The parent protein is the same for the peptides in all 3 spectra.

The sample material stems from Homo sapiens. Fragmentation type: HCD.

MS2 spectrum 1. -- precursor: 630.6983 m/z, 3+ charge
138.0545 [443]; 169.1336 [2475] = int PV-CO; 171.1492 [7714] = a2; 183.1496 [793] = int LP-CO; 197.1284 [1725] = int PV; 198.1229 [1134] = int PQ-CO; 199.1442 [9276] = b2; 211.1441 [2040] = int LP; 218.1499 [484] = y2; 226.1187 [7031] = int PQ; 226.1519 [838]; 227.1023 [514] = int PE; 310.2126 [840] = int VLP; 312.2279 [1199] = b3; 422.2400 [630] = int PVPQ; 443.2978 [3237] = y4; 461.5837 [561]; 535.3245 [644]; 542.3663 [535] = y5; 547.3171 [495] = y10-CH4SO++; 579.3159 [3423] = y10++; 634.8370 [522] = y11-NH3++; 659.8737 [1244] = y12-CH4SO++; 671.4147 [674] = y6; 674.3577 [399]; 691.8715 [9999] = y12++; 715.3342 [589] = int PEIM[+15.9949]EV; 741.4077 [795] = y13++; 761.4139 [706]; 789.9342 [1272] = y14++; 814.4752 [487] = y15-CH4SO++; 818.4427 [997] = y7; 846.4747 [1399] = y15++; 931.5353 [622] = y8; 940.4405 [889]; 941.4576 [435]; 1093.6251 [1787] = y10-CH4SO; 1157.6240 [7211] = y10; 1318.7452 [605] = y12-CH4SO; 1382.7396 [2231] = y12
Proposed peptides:
  VVLPVPQPEIM[+15.9949]EVPKAK (confident, 99%)

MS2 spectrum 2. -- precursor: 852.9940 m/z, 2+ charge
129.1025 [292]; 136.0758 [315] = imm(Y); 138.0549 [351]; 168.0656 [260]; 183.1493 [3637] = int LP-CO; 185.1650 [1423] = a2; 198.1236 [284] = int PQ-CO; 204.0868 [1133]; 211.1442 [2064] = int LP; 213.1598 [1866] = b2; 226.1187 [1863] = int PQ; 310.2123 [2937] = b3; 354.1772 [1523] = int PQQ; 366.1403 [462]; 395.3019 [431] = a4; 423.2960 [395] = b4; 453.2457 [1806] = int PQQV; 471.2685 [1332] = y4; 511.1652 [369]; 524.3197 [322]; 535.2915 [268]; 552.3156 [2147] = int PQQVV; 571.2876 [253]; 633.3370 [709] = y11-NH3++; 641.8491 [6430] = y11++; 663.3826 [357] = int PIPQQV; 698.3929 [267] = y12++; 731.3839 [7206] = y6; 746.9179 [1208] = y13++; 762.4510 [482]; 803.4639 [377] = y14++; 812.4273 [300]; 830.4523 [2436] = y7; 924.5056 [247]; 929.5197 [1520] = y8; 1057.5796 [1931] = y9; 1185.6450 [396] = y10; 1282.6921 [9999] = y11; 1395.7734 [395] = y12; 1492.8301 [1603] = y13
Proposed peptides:
  VLPIPQQVVPYPQRA (confident, 99%)

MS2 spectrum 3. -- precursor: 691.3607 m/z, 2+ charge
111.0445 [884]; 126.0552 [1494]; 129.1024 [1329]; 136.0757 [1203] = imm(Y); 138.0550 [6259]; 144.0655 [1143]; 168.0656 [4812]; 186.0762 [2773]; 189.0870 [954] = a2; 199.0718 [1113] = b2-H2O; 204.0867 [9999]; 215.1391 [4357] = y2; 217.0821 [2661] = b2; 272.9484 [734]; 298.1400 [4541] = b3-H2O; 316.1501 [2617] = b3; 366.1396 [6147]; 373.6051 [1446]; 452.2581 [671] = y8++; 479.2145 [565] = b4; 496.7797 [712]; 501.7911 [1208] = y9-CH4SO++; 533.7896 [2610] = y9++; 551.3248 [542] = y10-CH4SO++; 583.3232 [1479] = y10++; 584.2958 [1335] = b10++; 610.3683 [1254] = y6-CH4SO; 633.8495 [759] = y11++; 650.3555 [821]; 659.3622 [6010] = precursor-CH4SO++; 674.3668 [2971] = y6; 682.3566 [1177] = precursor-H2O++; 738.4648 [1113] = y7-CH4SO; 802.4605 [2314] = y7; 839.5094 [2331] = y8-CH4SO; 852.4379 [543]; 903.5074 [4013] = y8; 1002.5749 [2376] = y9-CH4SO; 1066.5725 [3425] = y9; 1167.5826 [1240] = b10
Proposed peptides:
  DTVYTKGRVM[+15.9949]PV (confident, 99%)

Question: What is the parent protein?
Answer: Beta-casein (CSN2, P05814).

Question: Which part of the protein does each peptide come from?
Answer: VVLPVPQPEIMEVPKAK (89-105), DTVYTKGRVMPV (106-117), VLPIPQQVVPYPQRA (176-190).

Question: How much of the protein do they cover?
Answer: 44 of 226 residues (19%).